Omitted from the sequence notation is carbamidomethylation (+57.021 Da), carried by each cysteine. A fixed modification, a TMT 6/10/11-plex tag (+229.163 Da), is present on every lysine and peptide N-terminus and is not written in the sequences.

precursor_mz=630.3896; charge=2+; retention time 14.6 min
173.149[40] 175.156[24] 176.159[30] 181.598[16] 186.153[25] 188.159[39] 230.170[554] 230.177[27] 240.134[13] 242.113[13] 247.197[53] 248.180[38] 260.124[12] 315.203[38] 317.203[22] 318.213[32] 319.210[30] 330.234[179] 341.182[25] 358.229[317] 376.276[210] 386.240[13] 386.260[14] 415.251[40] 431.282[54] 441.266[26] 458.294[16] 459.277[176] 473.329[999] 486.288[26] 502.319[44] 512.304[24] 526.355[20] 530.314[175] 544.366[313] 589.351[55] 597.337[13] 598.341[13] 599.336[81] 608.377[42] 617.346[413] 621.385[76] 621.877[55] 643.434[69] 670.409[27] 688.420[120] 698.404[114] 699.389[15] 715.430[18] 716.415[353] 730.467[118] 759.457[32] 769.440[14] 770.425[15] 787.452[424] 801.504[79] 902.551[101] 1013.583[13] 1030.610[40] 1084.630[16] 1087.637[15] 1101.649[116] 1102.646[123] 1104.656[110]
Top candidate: QTASVAPK
Chance of being right: 99%
Mods: only the fixed ones; Elemental formula: C50[13C]8H100N12[15N]2O16; Calculated monoisotopic mass: 1258.7651 Da; Precursor error: -0.3 ppm; Bond coverage: 7 of 7
Peak labels: 473.329 y2, 230.170 intact tag, 787.452 b6, 617.346 b4, 716.415 b5, 358.229 b1, 544.366 y3, 376.276 y1, 330.234 a1, 459.277 b2, 530.314 b3, 688.420 a5, 730.467 y5, 698.404 b5-H2O, 902.551 y7, 599.336 b4-H2O, 801.504 y6, 621.385 p-H2O 2+, 643.434 y4, 589.351 a4, 621.877 p-NH3 2+, 431.282 a2, 502.319 a3, 759.457 a6, 441.266 b2-H2O, 512.304 b3-H2O, 526.355 y3-H2O, 770.425 b6-NH3, 699.389 b5-NH3, 769.440 b6-H2O, 242.113 TAS-H2O internal, 260.124 TAS internal

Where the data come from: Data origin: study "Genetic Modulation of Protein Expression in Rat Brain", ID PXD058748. Sample origin: Rattus norvegicus. Digestion of the proteins employed trypsin. Setup: Orbitrap Fusion, HCD.